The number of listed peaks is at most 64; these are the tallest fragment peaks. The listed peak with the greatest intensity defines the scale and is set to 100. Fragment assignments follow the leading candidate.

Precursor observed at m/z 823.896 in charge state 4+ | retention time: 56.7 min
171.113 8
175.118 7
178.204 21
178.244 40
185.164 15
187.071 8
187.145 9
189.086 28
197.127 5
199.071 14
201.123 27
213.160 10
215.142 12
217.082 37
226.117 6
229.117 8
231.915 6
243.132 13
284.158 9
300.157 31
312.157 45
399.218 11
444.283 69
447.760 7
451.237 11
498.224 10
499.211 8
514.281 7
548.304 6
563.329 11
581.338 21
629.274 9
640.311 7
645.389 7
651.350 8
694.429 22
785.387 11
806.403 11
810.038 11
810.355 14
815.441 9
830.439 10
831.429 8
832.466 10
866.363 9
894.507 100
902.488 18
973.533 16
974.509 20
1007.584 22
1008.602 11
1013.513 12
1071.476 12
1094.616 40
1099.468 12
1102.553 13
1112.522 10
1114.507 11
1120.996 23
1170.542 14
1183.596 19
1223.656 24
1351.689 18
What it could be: unidentified

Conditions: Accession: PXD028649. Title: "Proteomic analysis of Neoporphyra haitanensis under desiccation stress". The sample originates from Pyropia haitanensis. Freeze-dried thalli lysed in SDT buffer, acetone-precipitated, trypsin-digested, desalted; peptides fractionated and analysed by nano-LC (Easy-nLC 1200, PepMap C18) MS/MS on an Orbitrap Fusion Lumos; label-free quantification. The digesting enzyme was trypsin. The spectra come from Orbitrap Fusion Lumos, and fragmentation was by HCD.